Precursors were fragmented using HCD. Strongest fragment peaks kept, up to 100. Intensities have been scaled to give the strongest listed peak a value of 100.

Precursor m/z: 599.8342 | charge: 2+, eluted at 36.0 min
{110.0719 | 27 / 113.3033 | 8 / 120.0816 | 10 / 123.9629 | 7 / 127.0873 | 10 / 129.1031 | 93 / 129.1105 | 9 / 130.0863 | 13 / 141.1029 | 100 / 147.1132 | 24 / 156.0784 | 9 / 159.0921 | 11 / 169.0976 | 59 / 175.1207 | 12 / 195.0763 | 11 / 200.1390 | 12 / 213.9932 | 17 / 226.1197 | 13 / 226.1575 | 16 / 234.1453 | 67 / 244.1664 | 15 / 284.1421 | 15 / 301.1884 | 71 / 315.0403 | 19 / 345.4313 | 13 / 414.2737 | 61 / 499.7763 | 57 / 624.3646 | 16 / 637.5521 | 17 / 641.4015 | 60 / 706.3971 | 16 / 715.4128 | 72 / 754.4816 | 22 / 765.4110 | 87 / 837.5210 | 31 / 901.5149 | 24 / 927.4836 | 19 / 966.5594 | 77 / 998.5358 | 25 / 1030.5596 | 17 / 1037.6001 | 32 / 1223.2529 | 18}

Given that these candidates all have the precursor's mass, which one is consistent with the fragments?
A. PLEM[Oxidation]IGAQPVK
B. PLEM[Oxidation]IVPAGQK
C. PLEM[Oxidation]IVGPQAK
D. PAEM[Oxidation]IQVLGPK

The answer is D. Tally of matched b and y ions: 1 for A, 1 for B, 1 for C and 9 for D.

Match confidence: 99%
Peak assignments: 129.1031: y1-H2O, 130.0863: y1-NH3, 141.1029: a2, 147.1132: y1, 169.0976: b2, 226.1575: y2-H2O, 244.1664: y2, 301.1884: y3, 414.2737: y4, 624.3646: y6-NH3, 641.4015: y6, 754.4816: y7, 837.5210: y8-CH4SO, 901.5149: y8, 966.5594: y9-CH4SO, 1030.5596: y9, 1037.6001: y10-CH4SO